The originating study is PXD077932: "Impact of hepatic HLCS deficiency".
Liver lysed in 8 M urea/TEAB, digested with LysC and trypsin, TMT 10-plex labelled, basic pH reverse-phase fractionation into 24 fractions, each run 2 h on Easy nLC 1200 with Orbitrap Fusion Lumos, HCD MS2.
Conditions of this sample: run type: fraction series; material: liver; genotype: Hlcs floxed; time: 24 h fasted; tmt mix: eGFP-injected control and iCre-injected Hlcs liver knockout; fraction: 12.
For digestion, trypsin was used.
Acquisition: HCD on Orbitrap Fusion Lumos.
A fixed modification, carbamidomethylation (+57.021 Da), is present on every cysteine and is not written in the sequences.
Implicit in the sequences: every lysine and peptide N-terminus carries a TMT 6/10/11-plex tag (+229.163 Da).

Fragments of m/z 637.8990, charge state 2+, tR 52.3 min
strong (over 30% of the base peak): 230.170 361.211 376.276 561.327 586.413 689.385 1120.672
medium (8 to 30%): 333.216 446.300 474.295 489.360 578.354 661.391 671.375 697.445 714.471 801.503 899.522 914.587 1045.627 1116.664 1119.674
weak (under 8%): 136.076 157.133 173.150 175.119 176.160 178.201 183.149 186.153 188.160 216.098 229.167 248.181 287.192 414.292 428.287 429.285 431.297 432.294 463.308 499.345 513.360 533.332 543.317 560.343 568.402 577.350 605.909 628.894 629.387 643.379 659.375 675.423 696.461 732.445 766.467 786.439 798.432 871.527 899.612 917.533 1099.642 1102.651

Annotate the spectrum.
{"586.413": "y3", "230.170": "intact tag", "689.385": "b4", "361.211": "b1", "376.276": "y1", "561.327": "b3", "474.295": "b2", "801.503": "y5", "914.587": "y6", "661.391": "a4", "333.216": "a1", "671.375": "b4-H2O", "697.445": "y4-NH3", "899.522": "b6", "446.300": "a2", "489.360": "y2", "714.471": "y4", "543.317": "b3-H2O", "533.332": "a3", "696.461": "y4-H2O", "629.387": "precursor-NH3(2+)", "871.527": "a6", "786.439": "b5", "628.894": "precursor-H2O(2+)", "216.098": "int SQ", "568.402": "y3-H2O"}

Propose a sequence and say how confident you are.
1. MLSQPLK, 99%

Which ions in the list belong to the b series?
b1, b2, b3, b4, b5 and b6.

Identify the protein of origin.
Serine hydroxymethyltransferase, cytosolic (Shmt1, P50431), residues 15 to 21.